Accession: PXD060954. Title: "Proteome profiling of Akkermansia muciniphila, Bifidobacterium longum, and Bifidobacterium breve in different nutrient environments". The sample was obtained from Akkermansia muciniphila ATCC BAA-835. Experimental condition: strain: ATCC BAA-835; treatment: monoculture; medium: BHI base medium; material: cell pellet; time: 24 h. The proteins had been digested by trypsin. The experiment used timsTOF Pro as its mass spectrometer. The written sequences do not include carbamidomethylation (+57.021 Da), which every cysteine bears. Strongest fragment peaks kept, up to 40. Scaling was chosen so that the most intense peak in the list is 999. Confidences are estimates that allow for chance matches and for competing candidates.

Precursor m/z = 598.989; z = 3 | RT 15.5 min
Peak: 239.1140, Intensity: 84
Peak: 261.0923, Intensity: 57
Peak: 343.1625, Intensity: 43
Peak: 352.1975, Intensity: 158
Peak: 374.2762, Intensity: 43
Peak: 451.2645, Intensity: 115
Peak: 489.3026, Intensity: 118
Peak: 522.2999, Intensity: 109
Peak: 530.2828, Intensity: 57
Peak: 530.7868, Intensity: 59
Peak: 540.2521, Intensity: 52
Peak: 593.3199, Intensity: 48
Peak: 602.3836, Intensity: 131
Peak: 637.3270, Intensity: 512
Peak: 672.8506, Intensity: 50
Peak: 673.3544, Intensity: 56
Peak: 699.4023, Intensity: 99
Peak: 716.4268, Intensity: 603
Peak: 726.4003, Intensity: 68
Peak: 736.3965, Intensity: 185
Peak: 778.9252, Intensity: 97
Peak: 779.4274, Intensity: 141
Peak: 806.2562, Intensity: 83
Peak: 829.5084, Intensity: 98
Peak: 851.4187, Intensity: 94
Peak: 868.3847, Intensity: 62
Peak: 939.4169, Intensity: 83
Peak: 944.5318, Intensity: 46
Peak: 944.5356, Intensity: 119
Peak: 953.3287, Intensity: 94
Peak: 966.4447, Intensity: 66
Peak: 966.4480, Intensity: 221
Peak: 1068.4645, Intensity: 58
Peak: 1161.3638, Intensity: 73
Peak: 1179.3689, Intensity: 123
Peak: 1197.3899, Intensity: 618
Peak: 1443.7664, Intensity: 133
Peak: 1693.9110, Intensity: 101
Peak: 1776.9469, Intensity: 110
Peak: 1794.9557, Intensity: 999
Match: THLVADVDDINIDVKK (very strong)
Mods: none | Protein: Phosphoribosylaminoimidazole-succinocarboxamide synthase (purC, B2UP00) | Observed mass: 1793.945 Da | Stretches of unproven order: V14-K16
What each peak is:
Peak: 239.1140, Intensity: 84 "b2"
Peak: 261.0923, Intensity: 57 "?"
Peak: 343.1625, Intensity: 43 "internal DIN"
Peak: 352.1975, Intensity: 158 "b3"
Peak: 374.2762, Intensity: 43 "y3"
Peak: 451.2645, Intensity: 115 "b4"
Peak: 489.3026, Intensity: 118 "y4"
Peak: 522.2999, Intensity: 109 "b5"
Peak: 530.2828, Intensity: 57 "y9²⁺"
Peak: 530.7868, Intensity: 59 "y9²⁺ M+1"
Peak: 540.2521, Intensity: 52 "?"
Peak: 593.3199, Intensity: 48 "prec-NH3³⁺"
Peak: 602.3836, Intensity: 131 "y5"
Peak: 637.3270, Intensity: 512 "b6"
Peak: 672.8506, Intensity: 50 "y12²⁺"
Peak: 673.3544, Intensity: 56 "y12²⁺ M+1"
Peak: 699.4023, Intensity: 99 "y6-NH3"
Peak: 716.4268, Intensity: 603 "y6"
Peak: 726.4003, Intensity: 68 "?"
Peak: 736.3965, Intensity: 185 "b7"
Peak: 778.9252, Intensity: 97 "y14²⁺"
Peak: 779.4274, Intensity: 141 "y14²⁺ M+1"
Peak: 806.2562, Intensity: 83 "?"
Peak: 829.5084, Intensity: 98 "y7"
Peak: 851.4187, Intensity: 94 "b8"
Peak: 868.3847, Intensity: 62 "?"
Peak: 939.4169, Intensity: 83 "?"
Peak: 944.5318, Intensity: 46 "?"
Peak: 944.5356, Intensity: 119 "y8"
Peak: 953.3287, Intensity: 94 "?"
Peak: 966.4447, Intensity: 66 "?"
Peak: 966.4480, Intensity: 221 "b9"
Peak: 1068.4645, Intensity: 58 "?"
Peak: 1161.3638, Intensity: 73 "?"
Peak: 1179.3689, Intensity: 123 "?"
Peak: 1197.3899, Intensity: 618 "?"
Peak: 1443.7664, Intensity: 133 "y13"
Peak: 1693.9110, Intensity: 101 "y15"
Peak: 1776.9469, Intensity: 110 "?"
Peak: 1794.9557, Intensity: 999 "prec"